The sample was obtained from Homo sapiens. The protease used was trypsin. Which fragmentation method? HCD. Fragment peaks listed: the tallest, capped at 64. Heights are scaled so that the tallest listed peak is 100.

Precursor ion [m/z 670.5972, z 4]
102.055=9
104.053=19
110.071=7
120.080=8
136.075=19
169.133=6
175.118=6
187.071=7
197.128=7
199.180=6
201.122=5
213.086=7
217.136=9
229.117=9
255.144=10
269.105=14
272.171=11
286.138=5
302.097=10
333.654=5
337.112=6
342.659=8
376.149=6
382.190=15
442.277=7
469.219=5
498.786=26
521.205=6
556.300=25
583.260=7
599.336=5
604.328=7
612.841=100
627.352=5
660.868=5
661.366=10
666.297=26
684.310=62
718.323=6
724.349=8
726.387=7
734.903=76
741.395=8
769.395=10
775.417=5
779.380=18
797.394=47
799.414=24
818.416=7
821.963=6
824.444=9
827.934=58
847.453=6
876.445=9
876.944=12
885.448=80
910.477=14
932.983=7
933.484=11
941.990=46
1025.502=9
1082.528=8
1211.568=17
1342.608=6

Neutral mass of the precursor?
Mass (neutral) 2678.360 Da, computed as (m/z − 1.00728) × 4.

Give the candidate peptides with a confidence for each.
MHLSNTLLDGEMIIDRVNGQAVPR
Confidence: firm

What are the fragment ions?
y11++ 612.84
y16++ 885.45
y13++ 734.90
b6 684.31
y15++ 827.93
b7 797.39
y17++ 941.99
y9++ 498.79
b6-H2O 666.30
y10++ 556.30
imm(M) 104.05
b7-H2O 779.38
b11 1211.57
b3 382.19
b8 910.48
b2 269.11
y16-H2O++ isotope 876.94
y17-NH3++ 933.48
y2 272.17
y2-NH3 255.14
a7 769.40
int. DGE 302.10
b9 1025.50
imm(E) 102.06
int. LD 229.12
y16-H2O++ 876.45
b10 1082.53
b6++ 342.66
y7 741.40
int. GE 187.07
y4 442.28
int. VP 197.13
y17-H2O++ 932.98
b5 583.26
imm(H) 110.07
y13-NH3++ 726.39
y11-NH3++ 604.33
b12 1342.61
y1 175.12
int. VP-CO 169.13
int. LDG 286.14
int. LS 201.12
b6-H2O++ 333.65
y6 627.35
y12-NH3++ 660.87
b4 469.22

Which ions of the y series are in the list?
y1, y2, y4, y6, y7, y9, y10, y11, y13, y15, y16 and y17.

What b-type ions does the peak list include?
b2, b3, b4, b5, b6, b7, b8, b9, b10, b11 and b12.

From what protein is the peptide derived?
mRNA-capping enzyme (RNGTT, O60942), residues 335 to 358.

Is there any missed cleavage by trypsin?
The missed-cleavage count is 1, with no cut after R16.